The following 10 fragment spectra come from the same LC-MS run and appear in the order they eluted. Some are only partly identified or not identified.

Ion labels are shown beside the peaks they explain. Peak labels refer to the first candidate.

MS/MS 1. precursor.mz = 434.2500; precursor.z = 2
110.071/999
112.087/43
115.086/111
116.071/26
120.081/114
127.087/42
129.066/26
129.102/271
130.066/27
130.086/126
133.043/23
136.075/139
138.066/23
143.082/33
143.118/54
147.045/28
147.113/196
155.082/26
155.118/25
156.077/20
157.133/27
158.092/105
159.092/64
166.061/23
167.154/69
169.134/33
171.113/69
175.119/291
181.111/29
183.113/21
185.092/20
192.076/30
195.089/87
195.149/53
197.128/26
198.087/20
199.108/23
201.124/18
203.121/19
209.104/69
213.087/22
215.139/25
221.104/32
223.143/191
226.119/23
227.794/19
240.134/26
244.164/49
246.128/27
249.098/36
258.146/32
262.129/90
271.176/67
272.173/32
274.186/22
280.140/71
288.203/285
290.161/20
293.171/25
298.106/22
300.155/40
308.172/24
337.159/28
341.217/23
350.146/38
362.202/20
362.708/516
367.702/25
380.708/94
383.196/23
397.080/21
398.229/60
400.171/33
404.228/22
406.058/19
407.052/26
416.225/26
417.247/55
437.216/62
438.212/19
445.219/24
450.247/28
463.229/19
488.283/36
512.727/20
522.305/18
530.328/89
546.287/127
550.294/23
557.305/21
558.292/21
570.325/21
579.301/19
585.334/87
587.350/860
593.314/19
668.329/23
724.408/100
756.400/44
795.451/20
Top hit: unidentified

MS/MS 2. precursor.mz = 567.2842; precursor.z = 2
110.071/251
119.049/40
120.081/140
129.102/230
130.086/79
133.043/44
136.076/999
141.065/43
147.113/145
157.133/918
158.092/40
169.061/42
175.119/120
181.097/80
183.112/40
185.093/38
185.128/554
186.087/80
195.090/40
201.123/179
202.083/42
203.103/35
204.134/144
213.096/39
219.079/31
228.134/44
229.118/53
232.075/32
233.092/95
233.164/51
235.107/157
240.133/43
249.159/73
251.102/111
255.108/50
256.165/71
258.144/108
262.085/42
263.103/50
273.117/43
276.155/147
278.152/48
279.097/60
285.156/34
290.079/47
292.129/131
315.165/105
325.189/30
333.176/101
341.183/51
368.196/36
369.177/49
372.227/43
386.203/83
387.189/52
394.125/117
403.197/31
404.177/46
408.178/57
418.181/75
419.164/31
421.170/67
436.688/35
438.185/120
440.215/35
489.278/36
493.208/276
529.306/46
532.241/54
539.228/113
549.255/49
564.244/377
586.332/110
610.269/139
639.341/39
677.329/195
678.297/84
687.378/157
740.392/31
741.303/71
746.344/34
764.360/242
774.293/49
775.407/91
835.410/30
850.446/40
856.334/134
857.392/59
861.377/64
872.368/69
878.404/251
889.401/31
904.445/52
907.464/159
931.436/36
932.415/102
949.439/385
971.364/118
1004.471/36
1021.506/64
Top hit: unassigned
Part of the spectrum fits: YDDMATC[Carbamidomethyl]MK, charge 2, m/z 567.72; its peaks: y1 147.11, y2 278.15, b2 279.10, b3 394.13, y3 438.19, y4 539.23, y5 610.27, y7 856.33, y8 971.36

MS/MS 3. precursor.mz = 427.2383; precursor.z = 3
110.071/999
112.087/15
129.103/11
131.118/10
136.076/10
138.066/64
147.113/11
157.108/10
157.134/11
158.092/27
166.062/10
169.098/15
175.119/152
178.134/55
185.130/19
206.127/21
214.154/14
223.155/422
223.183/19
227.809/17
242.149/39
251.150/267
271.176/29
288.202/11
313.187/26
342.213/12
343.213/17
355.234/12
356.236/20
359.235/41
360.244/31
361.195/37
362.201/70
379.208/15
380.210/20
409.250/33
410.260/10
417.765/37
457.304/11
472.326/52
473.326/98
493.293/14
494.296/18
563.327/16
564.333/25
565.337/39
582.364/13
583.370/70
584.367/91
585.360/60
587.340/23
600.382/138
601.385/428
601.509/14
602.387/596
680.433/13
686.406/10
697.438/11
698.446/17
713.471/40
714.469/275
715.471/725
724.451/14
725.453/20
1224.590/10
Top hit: none found

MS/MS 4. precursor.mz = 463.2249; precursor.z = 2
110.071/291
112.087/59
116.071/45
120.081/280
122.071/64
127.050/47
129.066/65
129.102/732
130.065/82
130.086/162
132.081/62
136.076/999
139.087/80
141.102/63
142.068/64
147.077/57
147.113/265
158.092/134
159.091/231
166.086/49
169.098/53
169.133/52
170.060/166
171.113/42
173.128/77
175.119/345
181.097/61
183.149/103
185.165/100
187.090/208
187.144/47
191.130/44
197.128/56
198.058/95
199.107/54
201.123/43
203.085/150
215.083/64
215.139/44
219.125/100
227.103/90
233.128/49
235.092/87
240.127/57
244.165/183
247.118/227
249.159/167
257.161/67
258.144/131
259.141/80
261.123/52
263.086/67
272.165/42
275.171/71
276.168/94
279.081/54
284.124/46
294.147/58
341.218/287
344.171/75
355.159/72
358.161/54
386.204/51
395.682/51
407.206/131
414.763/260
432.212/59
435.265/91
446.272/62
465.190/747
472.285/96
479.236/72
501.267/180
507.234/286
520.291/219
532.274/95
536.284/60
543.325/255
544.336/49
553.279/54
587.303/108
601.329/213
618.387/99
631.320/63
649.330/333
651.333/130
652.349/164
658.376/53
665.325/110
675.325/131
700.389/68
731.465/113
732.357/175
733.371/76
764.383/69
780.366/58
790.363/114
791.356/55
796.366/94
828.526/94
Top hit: none found

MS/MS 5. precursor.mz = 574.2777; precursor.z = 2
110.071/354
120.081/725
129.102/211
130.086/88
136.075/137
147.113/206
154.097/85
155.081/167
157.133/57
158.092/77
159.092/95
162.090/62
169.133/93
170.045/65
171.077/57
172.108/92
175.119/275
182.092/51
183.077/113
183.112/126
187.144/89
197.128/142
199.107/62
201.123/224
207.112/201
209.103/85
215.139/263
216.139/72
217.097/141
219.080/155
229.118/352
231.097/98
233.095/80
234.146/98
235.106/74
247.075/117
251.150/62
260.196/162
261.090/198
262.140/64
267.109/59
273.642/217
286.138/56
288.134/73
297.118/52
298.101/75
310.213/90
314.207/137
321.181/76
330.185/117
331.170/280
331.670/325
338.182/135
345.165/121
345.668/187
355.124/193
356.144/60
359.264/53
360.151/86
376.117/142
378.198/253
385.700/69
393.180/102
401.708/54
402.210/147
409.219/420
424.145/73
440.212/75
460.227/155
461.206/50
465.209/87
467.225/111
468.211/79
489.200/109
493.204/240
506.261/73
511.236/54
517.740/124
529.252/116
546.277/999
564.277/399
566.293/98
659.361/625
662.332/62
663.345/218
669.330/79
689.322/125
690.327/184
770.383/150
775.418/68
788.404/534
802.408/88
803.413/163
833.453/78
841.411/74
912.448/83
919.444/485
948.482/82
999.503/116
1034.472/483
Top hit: no confident match

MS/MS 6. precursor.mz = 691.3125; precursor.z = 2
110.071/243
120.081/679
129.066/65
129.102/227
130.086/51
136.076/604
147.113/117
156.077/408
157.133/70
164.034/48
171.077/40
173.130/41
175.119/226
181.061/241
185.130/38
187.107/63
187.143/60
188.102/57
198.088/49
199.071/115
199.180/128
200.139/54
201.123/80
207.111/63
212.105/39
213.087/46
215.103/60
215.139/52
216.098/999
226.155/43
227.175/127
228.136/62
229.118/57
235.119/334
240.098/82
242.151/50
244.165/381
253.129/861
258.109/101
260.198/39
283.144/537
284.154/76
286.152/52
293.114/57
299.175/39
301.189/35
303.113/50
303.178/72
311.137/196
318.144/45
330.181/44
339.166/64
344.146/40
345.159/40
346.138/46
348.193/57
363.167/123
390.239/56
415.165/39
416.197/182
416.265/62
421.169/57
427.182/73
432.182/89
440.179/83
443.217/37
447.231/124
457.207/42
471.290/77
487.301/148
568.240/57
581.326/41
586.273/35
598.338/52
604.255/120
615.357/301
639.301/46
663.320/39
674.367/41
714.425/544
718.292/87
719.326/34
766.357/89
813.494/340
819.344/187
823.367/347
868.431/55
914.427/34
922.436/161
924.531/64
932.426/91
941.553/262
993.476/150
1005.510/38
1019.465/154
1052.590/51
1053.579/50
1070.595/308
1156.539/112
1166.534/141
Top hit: unassigned
Part of the spectrum fits: FYEQVVQAIQR, charge 2, m/z 690.87; its peaks: y1 175.12, y2 303.18, b2 311.14, b3 440.18, y4 487.30, b4 568.24, y5 615.36, y6 714.43, y7 813.49, y8 941.55, y9 1070.60

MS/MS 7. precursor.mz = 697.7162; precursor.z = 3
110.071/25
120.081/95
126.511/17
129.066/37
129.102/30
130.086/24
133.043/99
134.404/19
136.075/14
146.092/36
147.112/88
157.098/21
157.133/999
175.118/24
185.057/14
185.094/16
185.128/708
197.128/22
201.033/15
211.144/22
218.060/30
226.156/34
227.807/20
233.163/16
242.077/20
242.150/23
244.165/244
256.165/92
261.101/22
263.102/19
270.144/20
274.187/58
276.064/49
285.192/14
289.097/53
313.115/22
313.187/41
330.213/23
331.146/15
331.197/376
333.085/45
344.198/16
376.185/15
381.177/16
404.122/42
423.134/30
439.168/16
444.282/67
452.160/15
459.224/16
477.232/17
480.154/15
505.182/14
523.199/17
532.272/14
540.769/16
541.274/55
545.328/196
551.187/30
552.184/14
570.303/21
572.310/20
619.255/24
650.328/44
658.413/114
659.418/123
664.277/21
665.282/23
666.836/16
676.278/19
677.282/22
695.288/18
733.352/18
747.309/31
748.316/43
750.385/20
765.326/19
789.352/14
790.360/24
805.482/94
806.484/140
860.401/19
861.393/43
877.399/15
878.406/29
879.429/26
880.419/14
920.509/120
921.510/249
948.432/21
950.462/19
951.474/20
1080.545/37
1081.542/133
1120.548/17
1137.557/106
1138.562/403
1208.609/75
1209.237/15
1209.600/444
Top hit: none found

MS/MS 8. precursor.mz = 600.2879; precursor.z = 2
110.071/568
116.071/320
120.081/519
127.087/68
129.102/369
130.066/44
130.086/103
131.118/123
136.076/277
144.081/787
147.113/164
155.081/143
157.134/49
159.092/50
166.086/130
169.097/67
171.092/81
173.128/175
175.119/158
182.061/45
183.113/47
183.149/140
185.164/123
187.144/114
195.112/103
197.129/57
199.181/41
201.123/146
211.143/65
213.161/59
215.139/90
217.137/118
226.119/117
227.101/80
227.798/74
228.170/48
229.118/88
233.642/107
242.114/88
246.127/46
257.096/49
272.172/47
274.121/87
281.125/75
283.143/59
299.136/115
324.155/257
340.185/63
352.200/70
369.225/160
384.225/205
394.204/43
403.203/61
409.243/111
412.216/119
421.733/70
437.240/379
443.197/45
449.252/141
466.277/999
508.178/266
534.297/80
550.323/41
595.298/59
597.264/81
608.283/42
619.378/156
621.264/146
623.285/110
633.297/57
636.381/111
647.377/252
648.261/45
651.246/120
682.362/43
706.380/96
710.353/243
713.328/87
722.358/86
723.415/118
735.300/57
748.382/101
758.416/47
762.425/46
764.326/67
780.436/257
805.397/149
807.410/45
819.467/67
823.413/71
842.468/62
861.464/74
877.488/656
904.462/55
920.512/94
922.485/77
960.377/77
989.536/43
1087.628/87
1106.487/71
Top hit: unknown
Part of the spectrum fits: LC[Carbamidomethyl]PPELPIPGSGLPPPR, charge 3, m/z 599.66; its peaks: y1 175.12, y2 272.17, b2 274.12, y3 369.23, y4 466.28, y6 636.38, b6 710.35, y7 723.42, y8 780.44, b7 807.41, y9 877.49, y11 1087.63

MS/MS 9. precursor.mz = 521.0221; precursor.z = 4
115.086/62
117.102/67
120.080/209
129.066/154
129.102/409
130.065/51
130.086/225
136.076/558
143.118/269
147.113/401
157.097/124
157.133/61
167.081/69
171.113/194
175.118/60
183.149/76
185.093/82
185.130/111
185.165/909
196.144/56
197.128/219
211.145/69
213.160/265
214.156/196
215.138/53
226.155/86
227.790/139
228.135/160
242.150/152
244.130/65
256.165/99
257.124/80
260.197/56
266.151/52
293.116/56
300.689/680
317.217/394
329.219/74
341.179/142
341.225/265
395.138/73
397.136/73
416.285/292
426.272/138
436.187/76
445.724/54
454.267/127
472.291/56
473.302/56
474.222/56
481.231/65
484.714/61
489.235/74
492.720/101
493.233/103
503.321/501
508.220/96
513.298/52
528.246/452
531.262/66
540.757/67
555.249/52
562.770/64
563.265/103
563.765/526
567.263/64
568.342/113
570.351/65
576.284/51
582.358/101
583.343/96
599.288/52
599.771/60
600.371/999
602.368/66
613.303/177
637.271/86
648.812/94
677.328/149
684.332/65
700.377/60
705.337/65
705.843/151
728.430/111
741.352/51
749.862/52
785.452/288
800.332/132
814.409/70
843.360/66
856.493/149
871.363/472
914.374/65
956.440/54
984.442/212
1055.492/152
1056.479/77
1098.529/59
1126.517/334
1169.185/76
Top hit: not identified

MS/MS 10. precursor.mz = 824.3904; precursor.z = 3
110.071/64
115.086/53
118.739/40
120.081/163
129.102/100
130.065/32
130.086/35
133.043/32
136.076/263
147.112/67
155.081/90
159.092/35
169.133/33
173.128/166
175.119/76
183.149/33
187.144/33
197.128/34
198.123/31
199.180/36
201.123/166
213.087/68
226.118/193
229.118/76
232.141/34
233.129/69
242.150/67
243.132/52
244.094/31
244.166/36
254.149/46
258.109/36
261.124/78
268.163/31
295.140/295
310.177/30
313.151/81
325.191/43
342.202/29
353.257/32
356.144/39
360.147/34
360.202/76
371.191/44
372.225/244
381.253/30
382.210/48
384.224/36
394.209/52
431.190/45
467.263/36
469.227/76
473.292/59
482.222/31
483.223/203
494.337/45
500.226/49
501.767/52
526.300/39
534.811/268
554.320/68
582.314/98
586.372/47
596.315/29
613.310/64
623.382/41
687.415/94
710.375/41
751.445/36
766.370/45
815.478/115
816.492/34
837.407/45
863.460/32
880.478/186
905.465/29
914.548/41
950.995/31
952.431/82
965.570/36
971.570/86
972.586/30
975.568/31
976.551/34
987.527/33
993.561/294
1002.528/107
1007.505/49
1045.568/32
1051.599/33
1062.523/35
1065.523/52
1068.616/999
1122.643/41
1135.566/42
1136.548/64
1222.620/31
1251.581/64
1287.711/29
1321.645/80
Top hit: no peptide assigned

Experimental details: Organism: Mus musculus. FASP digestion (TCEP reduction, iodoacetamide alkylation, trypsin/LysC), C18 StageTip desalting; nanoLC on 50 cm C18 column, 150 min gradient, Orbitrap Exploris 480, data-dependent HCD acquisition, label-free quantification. For digestion, trypsin was used. Spectra were acquired by HCD fragmentation; the instrument was Orbitrap Exploris 480.